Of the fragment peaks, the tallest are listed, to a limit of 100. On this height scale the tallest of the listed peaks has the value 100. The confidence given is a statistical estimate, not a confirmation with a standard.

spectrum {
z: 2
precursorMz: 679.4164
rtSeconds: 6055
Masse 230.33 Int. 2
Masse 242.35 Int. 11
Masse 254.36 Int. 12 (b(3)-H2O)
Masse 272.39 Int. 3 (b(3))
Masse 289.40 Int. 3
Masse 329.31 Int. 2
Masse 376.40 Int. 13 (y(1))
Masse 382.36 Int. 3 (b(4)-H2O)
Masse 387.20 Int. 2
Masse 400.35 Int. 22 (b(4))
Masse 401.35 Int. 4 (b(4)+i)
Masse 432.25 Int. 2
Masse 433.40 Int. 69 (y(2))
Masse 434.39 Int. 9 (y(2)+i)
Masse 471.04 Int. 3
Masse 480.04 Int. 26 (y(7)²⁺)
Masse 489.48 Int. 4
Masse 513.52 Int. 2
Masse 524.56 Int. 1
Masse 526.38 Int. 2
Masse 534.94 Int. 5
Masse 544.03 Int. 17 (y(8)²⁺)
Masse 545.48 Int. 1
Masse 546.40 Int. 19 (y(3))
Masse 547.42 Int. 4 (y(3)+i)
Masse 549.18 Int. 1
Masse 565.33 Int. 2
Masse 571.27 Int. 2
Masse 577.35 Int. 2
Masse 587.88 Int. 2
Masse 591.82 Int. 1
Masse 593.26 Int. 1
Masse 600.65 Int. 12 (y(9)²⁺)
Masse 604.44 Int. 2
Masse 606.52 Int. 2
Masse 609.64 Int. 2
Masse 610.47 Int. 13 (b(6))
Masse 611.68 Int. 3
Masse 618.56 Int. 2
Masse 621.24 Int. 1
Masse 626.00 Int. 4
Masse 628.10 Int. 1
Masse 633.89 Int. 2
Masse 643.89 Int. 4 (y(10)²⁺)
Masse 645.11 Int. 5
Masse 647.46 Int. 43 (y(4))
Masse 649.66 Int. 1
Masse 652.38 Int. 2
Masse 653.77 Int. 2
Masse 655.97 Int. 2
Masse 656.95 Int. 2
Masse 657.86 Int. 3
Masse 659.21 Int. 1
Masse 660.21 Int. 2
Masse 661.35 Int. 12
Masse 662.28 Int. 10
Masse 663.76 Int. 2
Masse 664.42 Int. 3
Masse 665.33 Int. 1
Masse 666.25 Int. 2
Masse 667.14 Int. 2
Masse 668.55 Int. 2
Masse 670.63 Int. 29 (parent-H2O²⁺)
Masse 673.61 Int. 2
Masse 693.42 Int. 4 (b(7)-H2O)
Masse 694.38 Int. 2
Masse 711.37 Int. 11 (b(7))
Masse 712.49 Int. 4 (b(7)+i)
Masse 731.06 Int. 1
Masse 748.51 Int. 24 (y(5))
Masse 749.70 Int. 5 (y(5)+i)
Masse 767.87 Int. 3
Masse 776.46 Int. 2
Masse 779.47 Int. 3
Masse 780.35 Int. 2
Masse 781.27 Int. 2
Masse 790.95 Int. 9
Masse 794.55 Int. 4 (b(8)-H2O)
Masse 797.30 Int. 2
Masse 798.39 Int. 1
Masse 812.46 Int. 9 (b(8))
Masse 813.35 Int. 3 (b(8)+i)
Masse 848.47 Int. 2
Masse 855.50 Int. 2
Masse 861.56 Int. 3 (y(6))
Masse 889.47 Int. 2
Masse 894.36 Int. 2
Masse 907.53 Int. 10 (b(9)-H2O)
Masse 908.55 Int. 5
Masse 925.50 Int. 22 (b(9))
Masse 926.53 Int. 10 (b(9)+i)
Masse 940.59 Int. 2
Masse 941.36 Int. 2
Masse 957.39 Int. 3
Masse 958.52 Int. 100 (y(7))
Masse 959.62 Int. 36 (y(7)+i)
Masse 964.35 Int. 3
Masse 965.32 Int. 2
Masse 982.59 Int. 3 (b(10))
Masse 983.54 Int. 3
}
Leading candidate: ASLQPITTLGK(+229.16) (99%)
Mods: a TMT 6/10/11-plex tag on K11
Monoisotopic mass: 1356.8180 Da
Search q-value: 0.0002
From protein: Inactive tyrosine-protein kinase 7 (Ptk7, Q8BKG3)
Protein positions: 786-796
Measured neutral mass: 1356.818 Da
Stretches of unproven order: none

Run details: Derived from Mus musculus. Sample details: strain: C2C12; material: myoblast cells; treatment: APEX-galectin-1 proximity labeling; extract: streptavidin enrichment of biotinylated proteins. Proteolysis was carried out with trypsin. Instrument and fragmentation method: Orbitrap Fusion, CID. Low-resolution MS/MS; allow 0.5 m/z on fragment masses.